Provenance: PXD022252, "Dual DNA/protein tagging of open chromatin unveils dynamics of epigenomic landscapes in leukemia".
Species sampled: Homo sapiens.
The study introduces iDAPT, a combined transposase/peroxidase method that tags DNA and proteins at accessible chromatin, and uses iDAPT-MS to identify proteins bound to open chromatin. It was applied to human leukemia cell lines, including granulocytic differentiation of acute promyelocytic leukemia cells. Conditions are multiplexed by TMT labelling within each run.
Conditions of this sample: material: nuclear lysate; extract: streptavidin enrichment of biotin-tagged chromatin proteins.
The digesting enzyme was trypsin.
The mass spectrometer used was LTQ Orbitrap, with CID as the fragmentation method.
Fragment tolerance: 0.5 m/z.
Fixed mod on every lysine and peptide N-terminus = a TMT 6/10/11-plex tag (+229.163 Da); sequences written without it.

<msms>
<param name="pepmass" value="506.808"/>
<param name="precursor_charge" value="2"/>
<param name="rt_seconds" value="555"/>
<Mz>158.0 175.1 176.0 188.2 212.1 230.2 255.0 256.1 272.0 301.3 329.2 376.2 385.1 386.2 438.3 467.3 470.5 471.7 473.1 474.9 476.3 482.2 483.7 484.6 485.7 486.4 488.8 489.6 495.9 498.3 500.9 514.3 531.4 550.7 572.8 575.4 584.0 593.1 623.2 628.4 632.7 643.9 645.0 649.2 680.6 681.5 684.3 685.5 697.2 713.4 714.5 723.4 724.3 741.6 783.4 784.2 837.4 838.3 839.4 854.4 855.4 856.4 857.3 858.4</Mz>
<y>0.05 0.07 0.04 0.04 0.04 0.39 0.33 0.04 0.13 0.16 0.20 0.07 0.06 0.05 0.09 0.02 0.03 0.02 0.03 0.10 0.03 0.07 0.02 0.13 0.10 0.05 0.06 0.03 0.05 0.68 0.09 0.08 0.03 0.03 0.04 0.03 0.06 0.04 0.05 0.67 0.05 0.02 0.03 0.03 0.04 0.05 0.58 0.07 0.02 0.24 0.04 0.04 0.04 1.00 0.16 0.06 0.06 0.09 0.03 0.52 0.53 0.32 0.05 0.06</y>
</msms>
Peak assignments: y1 175.1; y2 272.0; a1 301.3; b1 329.2; y4-NH3 482.2; a3 486.4; p-H2O 2+ 498.3; b3 514.3; b4 628.4; y6 684.3; y6 13C 685.5; a5 713.4; b5-H2O 723.4; b5 741.6; b6 838.3; b6 13C 839.4
Putative peptide: VGQNLPR
Confidence: 0.95
PTMs: only the fixed ones
Elemental formula: C41[13C]4H78N13[15N]O12
Calculated mass: 1011.6028 Da
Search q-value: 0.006
Source protein: Protein AAR2 homolog (AAR2, Q9Y312)
Position in protein: 174-180
Taxon: Homo sapiens